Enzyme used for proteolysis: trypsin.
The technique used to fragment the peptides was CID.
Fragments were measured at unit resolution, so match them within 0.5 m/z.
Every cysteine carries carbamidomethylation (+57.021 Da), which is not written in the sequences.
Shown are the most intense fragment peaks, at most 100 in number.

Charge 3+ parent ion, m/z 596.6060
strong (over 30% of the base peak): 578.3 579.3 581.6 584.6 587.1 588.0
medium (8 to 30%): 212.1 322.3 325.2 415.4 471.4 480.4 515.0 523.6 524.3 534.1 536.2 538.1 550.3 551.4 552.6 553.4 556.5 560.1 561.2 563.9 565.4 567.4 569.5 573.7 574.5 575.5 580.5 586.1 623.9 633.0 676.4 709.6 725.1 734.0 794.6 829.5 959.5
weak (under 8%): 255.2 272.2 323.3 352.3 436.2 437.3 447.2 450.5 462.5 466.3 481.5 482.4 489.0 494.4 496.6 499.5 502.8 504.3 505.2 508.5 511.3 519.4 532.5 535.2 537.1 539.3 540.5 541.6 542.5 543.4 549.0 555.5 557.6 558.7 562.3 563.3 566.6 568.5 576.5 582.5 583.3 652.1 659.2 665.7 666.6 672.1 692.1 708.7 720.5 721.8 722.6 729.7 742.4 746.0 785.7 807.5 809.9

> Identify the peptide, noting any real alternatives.
SLERPMSSASM(+15.99)ASDFR (prob. 99%)

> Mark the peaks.
322.3 -> y2, 437.3 -> y3, 524.3 -> y4, 742.4 -> y6, 829.5 -> y7, 415.4 -> y7²⁺, 538.1 -> y10²⁺, 794.6 -> y14²⁺, 583.3 -> b5, 959.5 -> b9, 480.4 -> b9²⁺, 523.6 -> b10²⁺, 633.0 -> b12²⁺, 676.4 -> b13²⁺, 734.0 -> b14²⁺, 578.3 -> y5-NH3, 565.4 -> b5-H2O, 471.4 -> b9-H2O²⁺, 515.0 -> b10-H2O²⁺, 623.9 -> b12-H2O²⁺

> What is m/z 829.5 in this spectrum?
Identity of m/z 829.5: y7 - the last 7 residues (SMASDFR), charge 1+.

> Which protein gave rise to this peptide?
Sorbin and SH3 domain-containing protein 2 (SORBS2, O94875), residues 239 to 254.